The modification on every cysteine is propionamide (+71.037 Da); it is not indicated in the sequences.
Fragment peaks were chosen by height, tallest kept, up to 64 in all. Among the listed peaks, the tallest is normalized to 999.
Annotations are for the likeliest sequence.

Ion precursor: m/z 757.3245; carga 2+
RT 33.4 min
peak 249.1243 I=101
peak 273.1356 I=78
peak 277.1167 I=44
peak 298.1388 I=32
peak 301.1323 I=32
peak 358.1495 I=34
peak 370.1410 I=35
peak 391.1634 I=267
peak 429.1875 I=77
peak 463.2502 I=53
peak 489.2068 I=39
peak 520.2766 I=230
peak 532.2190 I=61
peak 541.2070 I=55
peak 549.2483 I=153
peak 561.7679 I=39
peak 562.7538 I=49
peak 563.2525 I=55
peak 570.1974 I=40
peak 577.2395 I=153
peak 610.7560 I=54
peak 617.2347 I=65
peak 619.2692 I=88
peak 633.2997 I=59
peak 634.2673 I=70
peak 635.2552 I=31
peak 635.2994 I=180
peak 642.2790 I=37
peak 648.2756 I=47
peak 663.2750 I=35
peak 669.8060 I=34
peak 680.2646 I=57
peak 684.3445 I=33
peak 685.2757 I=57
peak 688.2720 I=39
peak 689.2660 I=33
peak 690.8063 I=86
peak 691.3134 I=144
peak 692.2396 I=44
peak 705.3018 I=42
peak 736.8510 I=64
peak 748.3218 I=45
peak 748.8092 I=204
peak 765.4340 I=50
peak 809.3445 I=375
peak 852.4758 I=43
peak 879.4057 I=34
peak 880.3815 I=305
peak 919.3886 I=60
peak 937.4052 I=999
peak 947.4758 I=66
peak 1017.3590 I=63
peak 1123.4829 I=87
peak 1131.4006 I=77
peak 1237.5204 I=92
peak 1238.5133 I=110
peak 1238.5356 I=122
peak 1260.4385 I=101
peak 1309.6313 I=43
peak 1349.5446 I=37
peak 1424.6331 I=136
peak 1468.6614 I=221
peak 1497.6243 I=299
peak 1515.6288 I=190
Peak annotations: y5 463.2502, y6 +G 520.2766, y7 +D 635.2994, y8 +C 809.3445, y9 +A 880.3815, y10 +G 937.4052, y11 +W 1123.4829, y12 +N 1237.5204, y12++ 619.2692, b2 +FE 277.1167, b3 +N 391.1634, b4 +W 577.2395, b5 +G 634.2673, b6 +A 705.3018, y10-H2O 919.3886, y12-NH3++ 610.7560, b5-NH3 617.2347, b6-NH3 688.2720, b13-H2O 1349.5446, a2 249.1243, a4 549.2483, parent-H2O++ 748.3218, parent-NH3++ 748.8092, int(NWG) 358.1495, int(NWGA) 429.1875, y12 iso1 1238.5133
ID: FENWGACDGGTGTK
Est. probability: 99%
Modified residues: only the fixed ones
Elemental formula: C64H92N18O23S
Calculated monoisotopic mass: 1512.6303 Da
Precursor error: +2.7 ppm
Bond coverage: 8 of 13
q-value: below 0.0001
Protein match: Midkine (MDK, P21741)
Position in protein: 88-101

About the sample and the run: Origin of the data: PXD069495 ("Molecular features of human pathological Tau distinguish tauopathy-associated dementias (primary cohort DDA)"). The sample was obtained from Homo sapiens. Experimental condition: material: cerebral cortex; clinical group: Alzheimer disease; extract: sarkosyl-insoluble fraction. The protein sample was treated with trypsin for digestion. The mass spectrometer was timsTOF Pro.